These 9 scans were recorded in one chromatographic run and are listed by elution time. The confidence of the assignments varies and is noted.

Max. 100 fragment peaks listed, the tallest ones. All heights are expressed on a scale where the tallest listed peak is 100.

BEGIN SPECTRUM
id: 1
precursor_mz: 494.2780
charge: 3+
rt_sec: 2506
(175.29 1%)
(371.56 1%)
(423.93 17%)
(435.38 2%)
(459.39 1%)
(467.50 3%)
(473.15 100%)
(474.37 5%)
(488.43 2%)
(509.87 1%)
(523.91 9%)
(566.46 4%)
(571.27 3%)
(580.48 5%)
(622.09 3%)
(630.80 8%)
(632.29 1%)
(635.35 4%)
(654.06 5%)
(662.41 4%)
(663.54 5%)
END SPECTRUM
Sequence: (tmt)-GK(tmt)SDAEIM(ox)R
Est. probability: 98%
Monoisotopic mass: 1479.8121 Da
Precursor error: +0.0 ppm
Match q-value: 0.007
Ion assignments: 423.93 is b(4)++; 523.91 is b(6)++; 580.48 is b(7)++; 635.35 is y(5); 654.06 is b(8)++

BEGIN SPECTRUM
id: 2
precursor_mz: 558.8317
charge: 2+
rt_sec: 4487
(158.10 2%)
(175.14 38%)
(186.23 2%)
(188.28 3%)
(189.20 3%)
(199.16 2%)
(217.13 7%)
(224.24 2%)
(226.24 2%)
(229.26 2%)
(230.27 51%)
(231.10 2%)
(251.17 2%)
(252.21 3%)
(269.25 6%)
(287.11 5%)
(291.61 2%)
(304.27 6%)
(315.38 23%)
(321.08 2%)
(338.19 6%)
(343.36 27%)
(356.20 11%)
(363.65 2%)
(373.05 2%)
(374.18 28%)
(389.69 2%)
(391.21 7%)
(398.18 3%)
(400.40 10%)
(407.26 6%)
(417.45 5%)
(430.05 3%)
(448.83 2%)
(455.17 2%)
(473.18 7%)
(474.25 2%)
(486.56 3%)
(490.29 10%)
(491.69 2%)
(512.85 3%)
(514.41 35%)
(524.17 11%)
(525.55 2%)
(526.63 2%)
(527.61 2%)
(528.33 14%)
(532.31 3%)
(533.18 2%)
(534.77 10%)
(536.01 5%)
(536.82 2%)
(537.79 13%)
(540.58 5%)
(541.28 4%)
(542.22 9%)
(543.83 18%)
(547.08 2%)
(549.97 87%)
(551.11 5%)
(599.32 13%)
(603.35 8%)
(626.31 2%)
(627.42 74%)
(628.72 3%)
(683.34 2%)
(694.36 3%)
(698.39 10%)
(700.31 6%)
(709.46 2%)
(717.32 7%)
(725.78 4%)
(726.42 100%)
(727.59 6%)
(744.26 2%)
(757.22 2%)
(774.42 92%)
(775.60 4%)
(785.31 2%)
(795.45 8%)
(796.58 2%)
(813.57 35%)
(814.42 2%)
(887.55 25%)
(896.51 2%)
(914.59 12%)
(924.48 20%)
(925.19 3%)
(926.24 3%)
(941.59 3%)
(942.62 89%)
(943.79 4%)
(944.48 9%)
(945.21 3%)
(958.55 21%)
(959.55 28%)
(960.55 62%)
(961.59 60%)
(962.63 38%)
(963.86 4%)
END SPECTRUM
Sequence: (tmt)-IGNIVSER
Est. probability: 99%
Monoisotopic mass: 1115.6502 Da
Precursor error: -1.2 ppm
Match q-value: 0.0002
Ion assignments: 158.10 is y(1)-NH3; 175.14 is y(1); 304.27 is y(2); 315.38 is a(1); 343.36 is b(1); 374.18 is y(3)-NH3; 391.21 is y(3); 400.40 is b(2); 490.29 is y(4); 514.41 is b(3); 549.97 is precursor-H2O++; 603.35 is y(5); 627.42 is b(4); 726.42 is b(5); 727.59 is b(5) iso1; 774.42 is y(7); 775.60 is y(7) iso1; 795.45 is b(6)-H2O; 813.57 is b(6); 814.42 is b(6) iso1; 914.59 is a(7); 924.48 is b(7)-H2O; 942.62 is b(7); 943.79 is b(7) iso1

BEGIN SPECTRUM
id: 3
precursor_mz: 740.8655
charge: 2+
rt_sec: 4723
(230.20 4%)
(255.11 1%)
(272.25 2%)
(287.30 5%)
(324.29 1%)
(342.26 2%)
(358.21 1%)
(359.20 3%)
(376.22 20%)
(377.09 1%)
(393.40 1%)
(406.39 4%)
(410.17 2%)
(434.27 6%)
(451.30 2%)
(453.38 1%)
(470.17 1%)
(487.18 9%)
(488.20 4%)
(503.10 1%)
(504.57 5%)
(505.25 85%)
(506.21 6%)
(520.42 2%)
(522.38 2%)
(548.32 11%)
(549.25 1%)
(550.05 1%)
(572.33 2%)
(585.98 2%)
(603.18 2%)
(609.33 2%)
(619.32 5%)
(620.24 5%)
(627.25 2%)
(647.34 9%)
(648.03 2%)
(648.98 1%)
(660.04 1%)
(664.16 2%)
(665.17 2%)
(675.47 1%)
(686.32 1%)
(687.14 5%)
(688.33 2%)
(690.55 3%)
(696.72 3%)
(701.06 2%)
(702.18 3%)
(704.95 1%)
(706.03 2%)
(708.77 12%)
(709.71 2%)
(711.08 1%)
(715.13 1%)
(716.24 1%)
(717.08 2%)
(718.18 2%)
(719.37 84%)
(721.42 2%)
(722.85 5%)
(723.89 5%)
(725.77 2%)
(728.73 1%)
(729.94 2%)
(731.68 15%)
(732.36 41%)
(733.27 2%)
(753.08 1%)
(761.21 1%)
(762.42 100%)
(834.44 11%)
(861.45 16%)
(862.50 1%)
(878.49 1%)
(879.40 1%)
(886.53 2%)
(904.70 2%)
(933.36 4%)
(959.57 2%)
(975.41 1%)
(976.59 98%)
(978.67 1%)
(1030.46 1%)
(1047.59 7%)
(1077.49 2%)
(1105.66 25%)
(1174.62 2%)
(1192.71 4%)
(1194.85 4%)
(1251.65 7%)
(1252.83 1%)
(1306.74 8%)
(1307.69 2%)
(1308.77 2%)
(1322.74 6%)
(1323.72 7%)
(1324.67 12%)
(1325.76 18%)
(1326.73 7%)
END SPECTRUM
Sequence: (tmt)-GFNVDVDESNR
Est. probability: 99%
Monoisotopic mass: 1479.7157 Da
Precursor error: +0.5 ppm
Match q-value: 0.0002
Ion assignments: 272.25 is y(2)-NH3; 287.30 is b(1); 359.20 is y(3)-NH3; 376.22 is y(3); 377.09 is y(3) iso1; 406.39 is a(2); 434.27 is b(2); 487.18 is y(4)-H2O; 505.25 is y(4); 506.21 is y(4) iso1; 548.32 is b(3); 549.25 is b(3) iso1; 603.18 is y(5)-NH3; 619.32 is a(4); 647.34 is b(4); 719.37 is y(6); 732.36 is precursor-H2O++; 762.42 is b(5); 834.44 is y(7); 861.45 is b(6); 862.50 is b(6) iso1; 933.36 is y(8); 959.57 is b(7)-NH3; 976.59 is b(7); 1047.59 is y(9); 1105.66 is b(8); 1192.71 is b(9); 1306.74 is b(10); 1307.69 is b(10) iso1

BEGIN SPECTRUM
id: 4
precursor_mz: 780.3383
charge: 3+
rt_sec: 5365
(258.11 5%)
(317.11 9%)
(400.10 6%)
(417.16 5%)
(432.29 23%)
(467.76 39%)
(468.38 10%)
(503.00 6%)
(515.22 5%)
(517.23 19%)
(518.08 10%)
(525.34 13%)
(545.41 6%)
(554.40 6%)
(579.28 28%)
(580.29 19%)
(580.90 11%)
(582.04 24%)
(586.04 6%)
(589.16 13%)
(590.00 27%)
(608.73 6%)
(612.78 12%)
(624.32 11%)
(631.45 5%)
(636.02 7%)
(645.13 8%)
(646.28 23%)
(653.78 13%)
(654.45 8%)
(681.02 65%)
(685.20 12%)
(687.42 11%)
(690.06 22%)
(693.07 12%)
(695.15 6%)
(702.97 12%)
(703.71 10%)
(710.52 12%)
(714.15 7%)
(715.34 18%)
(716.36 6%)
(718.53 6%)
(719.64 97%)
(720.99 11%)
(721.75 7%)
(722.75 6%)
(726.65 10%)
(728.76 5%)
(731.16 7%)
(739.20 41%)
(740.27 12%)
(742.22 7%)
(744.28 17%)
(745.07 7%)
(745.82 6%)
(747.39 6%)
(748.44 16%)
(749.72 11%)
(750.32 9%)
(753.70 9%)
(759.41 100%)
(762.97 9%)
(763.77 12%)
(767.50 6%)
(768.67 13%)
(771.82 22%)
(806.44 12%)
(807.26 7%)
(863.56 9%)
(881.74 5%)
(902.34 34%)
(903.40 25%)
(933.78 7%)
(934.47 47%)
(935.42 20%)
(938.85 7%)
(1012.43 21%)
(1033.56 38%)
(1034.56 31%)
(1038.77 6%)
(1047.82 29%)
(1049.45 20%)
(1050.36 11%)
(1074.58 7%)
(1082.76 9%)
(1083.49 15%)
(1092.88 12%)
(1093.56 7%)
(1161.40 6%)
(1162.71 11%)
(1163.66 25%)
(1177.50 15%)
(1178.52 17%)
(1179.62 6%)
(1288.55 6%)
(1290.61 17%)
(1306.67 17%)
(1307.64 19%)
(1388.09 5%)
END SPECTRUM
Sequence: (tmt)-DTSLC(cam)GAVEQM(ox)YC(cam)DM(ox)AAR
Est. probability: 99%
Monoisotopic mass: 2337.9901 Da
Precursor error: +1.3 ppm
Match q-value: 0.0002
Ion assignments: 317.11 is y(3); 467.76 is b(7)++; 515.22 is b(3)-H2O; 525.34 is y(8)++; 579.28 is y(5); 582.04 is b(9)++; 589.16 is y(9)++; 646.28 is b(4) or b(10)++; 653.78 is y(10)++; 710.52 is b(11)-H2O++; 719.64 is b(11)++; 739.20 is y(6) or y(12)++; 767.50 is y(13)++; 806.44 is b(5); 807.26 is b(5) iso1; 863.56 is b(6); 902.34 is y(7); 903.40 is y(7) iso1; 934.47 is b(7); 935.42 is b(7) iso1; 1033.56 is b(8); 1034.56 is b(8) iso1; 1049.45 is y(8); 1050.36 is y(8) iso1; 1162.71 is b(9); 1177.50 is y(9); 1290.61 is b(10)

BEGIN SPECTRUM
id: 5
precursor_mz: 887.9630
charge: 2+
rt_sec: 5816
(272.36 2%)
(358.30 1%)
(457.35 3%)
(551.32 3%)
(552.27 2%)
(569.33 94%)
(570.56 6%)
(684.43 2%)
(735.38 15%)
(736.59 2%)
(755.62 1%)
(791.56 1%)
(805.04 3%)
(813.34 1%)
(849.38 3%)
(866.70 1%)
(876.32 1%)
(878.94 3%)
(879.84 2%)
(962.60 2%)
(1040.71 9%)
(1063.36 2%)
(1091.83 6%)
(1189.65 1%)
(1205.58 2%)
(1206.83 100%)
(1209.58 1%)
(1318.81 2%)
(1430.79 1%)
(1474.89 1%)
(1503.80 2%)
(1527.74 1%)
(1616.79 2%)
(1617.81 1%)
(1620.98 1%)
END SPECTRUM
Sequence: (tmt)-AGVYDNIEDPSIPR
Est. probability: 99%
Monoisotopic mass: 1773.9100 Da
Precursor error: +0.8 ppm
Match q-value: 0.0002
Ion assignments: 358.30 is b(2); 457.35 is b(3); 551.32 is y(5)-H2O; 569.33 is y(5); 684.43 is y(6); 735.38 is b(5); 849.38 is b(6); 878.94 is precursor-H2O++; 962.60 is b(7); 1040.71 is y(9); 1091.83 is b(8); 1206.83 is b(9); 1503.80 is b(12)

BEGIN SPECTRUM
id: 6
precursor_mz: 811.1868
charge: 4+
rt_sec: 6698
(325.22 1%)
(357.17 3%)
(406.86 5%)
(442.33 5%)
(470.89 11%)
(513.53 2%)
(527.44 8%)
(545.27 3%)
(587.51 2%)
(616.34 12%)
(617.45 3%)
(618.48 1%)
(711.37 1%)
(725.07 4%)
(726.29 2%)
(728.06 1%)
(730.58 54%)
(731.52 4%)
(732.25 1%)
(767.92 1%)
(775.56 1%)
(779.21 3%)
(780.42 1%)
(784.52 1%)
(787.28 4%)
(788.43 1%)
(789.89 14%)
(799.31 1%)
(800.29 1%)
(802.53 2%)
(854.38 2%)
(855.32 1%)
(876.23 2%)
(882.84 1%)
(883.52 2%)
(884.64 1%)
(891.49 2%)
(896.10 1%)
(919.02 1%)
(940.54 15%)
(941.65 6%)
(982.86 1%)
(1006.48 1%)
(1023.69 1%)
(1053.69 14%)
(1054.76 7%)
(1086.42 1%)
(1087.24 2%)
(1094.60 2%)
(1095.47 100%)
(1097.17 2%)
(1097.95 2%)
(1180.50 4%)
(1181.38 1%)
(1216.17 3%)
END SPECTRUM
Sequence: (tmt)-MAIAPVAGIPQQQMQM(ox)QPAPVEHAVVVR
Est. probability: 70%
Also possible: (tmt)-MAIAPVAGIPQQQM(ox)QMQPAPVEHAVVVR 20%
The peaks do not settle the modification site.
Ion assignments, assuming the first: 357.17 is b(5)++; 406.86 is b(6)++; 442.33 is b(7)++; 470.89 is b(8)++; 527.44 is b(9)++ or b(3)-H2O; 545.27 is b(3); 587.51 is y(11)++; 616.34 is b(4); 617.45 is b(4) iso1; 725.07 is y(13)++; 730.58 is y(19)+++; 787.28 is y(21)+++; 876.23 is y(24)+++; 883.52 is b(7); 884.64 is b(7) iso1; 940.54 is b(8); 941.65 is b(8) iso1; 1053.69 is b(9); 1054.76 is b(9) iso1; 1095.47 is y(19)++

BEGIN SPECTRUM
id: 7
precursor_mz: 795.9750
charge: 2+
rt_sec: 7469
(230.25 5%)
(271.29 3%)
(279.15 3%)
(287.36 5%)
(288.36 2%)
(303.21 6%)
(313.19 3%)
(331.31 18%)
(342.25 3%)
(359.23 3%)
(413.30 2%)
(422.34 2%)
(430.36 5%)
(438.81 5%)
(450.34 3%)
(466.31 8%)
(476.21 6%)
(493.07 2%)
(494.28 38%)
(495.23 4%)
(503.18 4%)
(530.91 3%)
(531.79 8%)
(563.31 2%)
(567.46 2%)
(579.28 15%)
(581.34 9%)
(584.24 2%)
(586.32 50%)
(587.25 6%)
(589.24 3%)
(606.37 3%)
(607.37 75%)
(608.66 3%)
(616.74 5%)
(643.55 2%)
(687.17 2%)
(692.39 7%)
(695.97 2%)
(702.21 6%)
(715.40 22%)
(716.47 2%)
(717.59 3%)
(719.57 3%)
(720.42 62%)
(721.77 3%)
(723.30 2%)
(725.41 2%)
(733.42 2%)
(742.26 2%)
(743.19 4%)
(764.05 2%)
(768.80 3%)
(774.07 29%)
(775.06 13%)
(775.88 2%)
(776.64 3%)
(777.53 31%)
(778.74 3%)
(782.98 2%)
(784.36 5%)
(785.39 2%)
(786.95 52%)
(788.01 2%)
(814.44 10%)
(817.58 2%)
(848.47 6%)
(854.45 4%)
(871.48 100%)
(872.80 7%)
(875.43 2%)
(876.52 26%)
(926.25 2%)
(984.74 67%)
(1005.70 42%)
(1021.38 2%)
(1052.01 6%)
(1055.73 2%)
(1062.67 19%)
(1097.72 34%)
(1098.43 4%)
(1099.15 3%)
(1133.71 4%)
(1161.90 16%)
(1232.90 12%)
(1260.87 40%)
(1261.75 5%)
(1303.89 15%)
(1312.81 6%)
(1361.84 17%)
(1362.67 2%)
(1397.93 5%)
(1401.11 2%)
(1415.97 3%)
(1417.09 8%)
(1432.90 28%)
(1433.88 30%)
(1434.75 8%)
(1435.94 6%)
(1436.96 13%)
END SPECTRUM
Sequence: (tmt)-TYLIGVEGVAALR
Est. probability: 99%
Monoisotopic mass: 1589.9344 Da
Precursor error: +0.7 ppm
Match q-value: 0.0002
Ion assignments: 271.29 is y(2)-NH3; 303.21 is a(1); 331.31 is b(1); 342.25 is y(3)-NH3; 359.23 is y(3); 413.30 is y(4)-NH3; 430.36 is y(4); 466.31 is a(2); 476.21 is b(2)-H2O; 494.28 is b(2); 495.23 is b(2) iso1; 579.28 is a(3); 586.32 is y(6); 587.25 is y(6) iso1; 607.37 is b(3); 715.40 is y(7); 716.47 is y(7) iso1; 720.42 is b(4); 777.53 is b(5); 786.95 is precursor-H2O++; 814.44 is y(8); 854.45 is y(9)-NH3; 871.48 is y(9); 876.52 is b(6); 984.74 is y(10); 1005.70 is b(7); 1062.67 is b(8); 1097.72 is y(11); 1161.90 is b(9); 1232.90 is b(10); 1260.87 is y(12); 1261.75 is y(12) iso1; 1303.89 is b(11)

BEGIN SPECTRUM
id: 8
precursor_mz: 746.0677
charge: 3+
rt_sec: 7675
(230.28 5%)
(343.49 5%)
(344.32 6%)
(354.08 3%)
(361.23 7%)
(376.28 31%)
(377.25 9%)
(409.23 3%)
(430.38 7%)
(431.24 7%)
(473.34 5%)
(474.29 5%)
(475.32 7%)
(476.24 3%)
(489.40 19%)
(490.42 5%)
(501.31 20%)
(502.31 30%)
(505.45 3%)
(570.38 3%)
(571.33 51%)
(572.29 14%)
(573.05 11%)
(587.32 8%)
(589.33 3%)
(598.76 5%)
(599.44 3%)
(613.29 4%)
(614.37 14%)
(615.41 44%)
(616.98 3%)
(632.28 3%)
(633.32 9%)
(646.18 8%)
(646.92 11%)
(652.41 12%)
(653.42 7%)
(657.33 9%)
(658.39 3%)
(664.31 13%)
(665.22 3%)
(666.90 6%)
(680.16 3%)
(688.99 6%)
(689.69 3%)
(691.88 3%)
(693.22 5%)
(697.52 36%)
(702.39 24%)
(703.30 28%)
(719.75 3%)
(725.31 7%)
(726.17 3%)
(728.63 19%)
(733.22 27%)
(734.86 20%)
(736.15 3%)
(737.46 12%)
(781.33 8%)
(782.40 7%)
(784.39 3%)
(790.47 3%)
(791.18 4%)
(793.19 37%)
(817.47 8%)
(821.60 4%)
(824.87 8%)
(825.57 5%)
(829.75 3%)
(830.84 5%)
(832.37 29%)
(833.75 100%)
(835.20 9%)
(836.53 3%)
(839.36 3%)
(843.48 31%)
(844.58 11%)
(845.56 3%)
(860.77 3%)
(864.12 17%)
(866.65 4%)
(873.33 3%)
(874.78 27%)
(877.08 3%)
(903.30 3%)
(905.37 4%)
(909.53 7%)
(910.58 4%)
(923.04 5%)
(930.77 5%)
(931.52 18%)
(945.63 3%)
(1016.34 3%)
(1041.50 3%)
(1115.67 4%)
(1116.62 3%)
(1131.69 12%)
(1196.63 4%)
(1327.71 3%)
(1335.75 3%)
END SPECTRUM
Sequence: (tmt)-AAGVEWPQQMQEYLK(tmt)
Est. probability: 90%
Monoisotopic mass: 2235.1764 Da
Precursor error: +2.2 ppm
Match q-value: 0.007
Ion assignments: 344.32 is a(2); 376.28 is y(1); 377.25 is y(1) iso1; 489.40 is y(2); 490.42 is y(2) iso1; 652.41 is y(3); 653.42 is y(3) iso1; 657.33 is b(5); 658.39 is b(5) iso1; 664.31 is b(10)++; 697.52 is y(9)++; 728.63 is b(11)++; 781.33 is y(4); 790.47 is y(10)++; 793.19 is b(12)++; 843.48 is b(6); 844.58 is b(6) iso1; 874.78 is b(13)++; 909.53 is y(5); 910.58 is y(5) iso1; 1196.63 is b(9); 1327.71 is b(10)

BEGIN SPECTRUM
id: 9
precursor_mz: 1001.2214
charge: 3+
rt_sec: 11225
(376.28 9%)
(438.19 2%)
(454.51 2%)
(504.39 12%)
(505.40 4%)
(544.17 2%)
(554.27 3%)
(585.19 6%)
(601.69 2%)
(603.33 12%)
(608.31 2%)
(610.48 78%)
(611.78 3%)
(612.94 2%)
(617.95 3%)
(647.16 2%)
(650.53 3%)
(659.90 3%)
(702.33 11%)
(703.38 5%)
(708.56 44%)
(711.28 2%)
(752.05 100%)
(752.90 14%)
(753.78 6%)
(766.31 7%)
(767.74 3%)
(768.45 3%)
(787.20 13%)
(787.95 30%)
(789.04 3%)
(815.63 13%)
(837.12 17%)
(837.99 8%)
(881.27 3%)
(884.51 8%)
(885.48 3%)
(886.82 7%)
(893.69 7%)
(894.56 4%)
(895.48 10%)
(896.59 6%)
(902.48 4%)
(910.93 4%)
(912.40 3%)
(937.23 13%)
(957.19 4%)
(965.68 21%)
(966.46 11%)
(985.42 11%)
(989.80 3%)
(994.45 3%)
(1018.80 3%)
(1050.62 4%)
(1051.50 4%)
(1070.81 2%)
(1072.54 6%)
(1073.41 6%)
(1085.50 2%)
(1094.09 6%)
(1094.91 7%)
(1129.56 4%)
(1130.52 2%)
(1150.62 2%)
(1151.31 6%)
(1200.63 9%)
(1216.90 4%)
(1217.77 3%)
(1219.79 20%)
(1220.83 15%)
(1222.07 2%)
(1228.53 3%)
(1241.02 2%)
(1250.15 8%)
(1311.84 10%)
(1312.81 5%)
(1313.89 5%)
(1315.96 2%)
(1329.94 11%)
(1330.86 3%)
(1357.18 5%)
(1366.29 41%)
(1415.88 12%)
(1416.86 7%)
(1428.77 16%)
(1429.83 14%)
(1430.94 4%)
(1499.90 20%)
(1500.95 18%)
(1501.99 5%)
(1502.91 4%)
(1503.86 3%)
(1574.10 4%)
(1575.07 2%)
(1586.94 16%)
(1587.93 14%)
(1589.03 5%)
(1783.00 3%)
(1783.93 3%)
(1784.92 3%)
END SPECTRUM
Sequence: (ac)-SAAPSFVLSLGGSLVASPVPQVEYVQK(tmt)
Est. probability: 99%
Monoisotopic mass: 3000.6375 Da
Precursor error: +1.6 ppm
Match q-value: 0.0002
Ion assignments: 376.28 is y(1); 504.39 is y(2); 505.40 is y(2) iso1; 603.33 is b(6); 610.48 is y(8)++; 702.33 is b(7); 703.38 is b(7) iso1; 708.56 is y(10)++; 752.05 is y(11)++; 815.63 is b(8); 837.12 is y(13)++; 893.69 is y(14)++; 895.48 is y(5); 896.59 is y(5) iso1; 902.48 is b(9); 937.23 is y(15)++; 965.68 is y(16)++; 1050.62 is y(18)++; 1094.09 is y(19)++; 1200.63 is y(21)++ or b(24)++; 1219.79 is y(8); 1220.83 is y(8) iso1; 1311.84 is b(14)-H2O; 1312.81 is b(14)-H2O iso1; 1415.88 is y(10); 1416.86 is y(10) iso1; 1428.77 is b(15); 1429.83 is b(15) iso1; 1499.90 is b(16); 1500.95 is b(16) iso1; 1574.10 is y(12); 1575.07 is y(12) iso1; 1586.94 is b(17); 1587.93 is b(17) iso1; 1783.00 is b(19); 1783.93 is b(19) iso1

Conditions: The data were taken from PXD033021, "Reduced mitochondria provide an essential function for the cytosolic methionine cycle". The specimen is from Paratrimastix pyriformis. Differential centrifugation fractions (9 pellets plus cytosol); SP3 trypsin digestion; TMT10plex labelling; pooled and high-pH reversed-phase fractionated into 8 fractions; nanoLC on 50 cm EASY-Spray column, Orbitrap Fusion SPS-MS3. Sample details: material: cells; tmt channels: differential centrifugation subcellular fractions (LOPIT). Cleaved with trypsin. Precursors were fragmented using CID; instrument: Orbitrap Fusion. Fragment tolerance: 0.5 m/z.